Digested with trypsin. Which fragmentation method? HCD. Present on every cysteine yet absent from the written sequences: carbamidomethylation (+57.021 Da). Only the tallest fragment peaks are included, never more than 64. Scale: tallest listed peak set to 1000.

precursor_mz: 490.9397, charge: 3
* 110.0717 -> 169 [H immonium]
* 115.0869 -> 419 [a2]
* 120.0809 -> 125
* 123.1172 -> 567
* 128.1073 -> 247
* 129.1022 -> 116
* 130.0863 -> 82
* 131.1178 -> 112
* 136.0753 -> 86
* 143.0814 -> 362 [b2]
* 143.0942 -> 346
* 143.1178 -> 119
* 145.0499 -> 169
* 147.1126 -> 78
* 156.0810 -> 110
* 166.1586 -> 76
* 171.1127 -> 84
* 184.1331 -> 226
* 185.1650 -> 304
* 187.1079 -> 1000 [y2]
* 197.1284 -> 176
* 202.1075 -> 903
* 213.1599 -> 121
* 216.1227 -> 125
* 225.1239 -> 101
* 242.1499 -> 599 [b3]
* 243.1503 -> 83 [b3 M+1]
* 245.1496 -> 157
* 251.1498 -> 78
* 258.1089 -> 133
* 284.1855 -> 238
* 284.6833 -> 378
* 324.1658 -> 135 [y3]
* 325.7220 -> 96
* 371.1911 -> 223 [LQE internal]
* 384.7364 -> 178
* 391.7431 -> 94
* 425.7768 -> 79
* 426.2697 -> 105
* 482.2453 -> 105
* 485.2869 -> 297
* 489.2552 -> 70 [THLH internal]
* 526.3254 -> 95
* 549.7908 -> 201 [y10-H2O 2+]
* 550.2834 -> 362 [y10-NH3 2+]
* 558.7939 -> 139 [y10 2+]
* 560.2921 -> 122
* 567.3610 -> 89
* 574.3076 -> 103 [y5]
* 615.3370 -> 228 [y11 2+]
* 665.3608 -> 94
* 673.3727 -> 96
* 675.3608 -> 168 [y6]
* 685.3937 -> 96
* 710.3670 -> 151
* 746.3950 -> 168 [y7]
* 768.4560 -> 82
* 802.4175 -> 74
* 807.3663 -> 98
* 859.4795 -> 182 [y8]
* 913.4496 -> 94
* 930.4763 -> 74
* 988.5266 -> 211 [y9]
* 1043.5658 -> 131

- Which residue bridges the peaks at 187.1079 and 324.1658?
  That is a gap of 137.0579, so it matches histidine (H) (residue mass 137.0589).

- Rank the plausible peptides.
  AAVLQELATHLHPA
Confidence in the match: firm
Next best: nothing close

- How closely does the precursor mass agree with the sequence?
  Taking 490.9403 as the calculated m/z, the error equals -1.2 ppm.

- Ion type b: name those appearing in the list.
  b2 and b3.

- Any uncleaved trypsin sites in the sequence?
  No, none.

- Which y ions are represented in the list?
  y2, y3, y5, y6, y7, y8, y9, y10 and y11.